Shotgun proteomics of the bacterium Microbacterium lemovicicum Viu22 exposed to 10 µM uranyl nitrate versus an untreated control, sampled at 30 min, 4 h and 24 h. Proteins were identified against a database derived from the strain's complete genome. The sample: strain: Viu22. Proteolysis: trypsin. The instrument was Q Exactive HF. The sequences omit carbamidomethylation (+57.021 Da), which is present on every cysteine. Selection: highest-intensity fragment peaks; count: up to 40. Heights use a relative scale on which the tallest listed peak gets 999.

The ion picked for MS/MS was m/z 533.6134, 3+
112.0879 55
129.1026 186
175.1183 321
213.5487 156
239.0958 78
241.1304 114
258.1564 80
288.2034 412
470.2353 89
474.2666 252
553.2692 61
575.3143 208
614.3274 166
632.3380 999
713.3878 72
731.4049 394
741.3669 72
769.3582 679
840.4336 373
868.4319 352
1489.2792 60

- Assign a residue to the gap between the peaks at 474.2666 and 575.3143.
  The residue matching the gap of 101.0477 is threonine (T), residue mass 101.0477.

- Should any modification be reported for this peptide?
  The answer is no.

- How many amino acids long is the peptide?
  16 residues long.

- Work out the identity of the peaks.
  175.1183 (y1 +R), 288.2034 (y2 +L), 474.2666 (y4 +GE), 575.3143 (y5 +T), 632.3380 (y6 +G), 731.4049 (y7 +V), 258.1564 (b2 +TR), 470.2353 (b4 +PD), 769.3582 (b8), 868.4319 (b9 +V), 614.3274 (y6-18), 713.3878 (y7-18), 241.1304 (b2-17), 741.3669 (a8), 840.4336 (a9), 112.0879 (immonium R-17)

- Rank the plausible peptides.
  TRPDGQGGVVGTGELR
Confidence: firm